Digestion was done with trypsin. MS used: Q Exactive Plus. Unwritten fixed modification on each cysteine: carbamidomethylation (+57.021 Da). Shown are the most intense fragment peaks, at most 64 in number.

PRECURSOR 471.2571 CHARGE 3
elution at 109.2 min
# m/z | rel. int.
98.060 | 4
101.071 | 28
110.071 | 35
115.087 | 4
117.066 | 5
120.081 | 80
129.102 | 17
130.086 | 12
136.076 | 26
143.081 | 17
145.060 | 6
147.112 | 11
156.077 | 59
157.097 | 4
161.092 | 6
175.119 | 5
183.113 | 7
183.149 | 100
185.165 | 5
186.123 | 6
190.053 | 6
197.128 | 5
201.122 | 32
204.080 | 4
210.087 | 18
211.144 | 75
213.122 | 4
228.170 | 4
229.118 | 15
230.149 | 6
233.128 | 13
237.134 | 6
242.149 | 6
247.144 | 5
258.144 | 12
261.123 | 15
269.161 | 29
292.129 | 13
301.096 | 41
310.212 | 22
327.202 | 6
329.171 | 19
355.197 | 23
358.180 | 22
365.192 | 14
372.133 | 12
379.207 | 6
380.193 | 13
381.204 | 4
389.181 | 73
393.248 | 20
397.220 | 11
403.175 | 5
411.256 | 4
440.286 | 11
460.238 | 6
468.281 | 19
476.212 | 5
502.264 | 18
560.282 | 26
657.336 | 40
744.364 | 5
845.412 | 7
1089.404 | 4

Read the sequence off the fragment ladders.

Neutral precursor mass: 1410.749 Da, from m/z 471.2571 at charge 3+.

The y ladder begins at 19.018 (water plus a proton) and is read from the C-terminus:
y1 156.077: +137.059 = H
y2 269.161: +113.084 = L/I
y3 397.220: +128.059 = Q
y4 560.282: +163.062 = Y
y5 657.336: +97.054 = P
y6 744.364: +87.028 = S
y7 845.412: +101.048 = T
MH+ - last y ion: 566.34 = a gap, not read here

b ladder as read from the N-terminus, with a proton (1.007) as the base:
b2 145.060: +144.053 = a gap, perhaps G + S
b3 258.144: +113.084 = L/I
b4 355.197: +97.053 = P
b5 468.281: +113.084 = L/I

Joining the ladders at b 468.281 and y 845.412: 99.07 = V

These singly charged ions give only part of the sequence: [gap 144.053]LPLVTSPYQLH. Each L may be isoleucine.

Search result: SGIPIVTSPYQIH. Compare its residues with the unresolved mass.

SG accounts for the 144.053 gap (calc. 144.053).
Its calculated mass is 1410.751 Da, and the precursor gives 1410.749.

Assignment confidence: 99%
Ions assigned: 101.071 imm(Q), 110.071 imm(H), 117.066 a2, 136.076 imm(Y), 145.060 b2, 156.077 y1, 230.149 a3, 258.144 b3, 269.161 y2, 310.212 internal-PIV, 327.202 a4, 329.171 y5²⁺, 355.197 b4, 379.207 y3-H2O, 380.193 y3-NH3, 389.181 internal-PYQ, 397.220 y3, 411.256 internal-PIVT, 440.286 a5, 468.281 b5, 476.212 internal-SPYQ, 502.264 internal-PYQI, 560.282 y4, 657.336 y5, 744.364 y6, 845.412 y7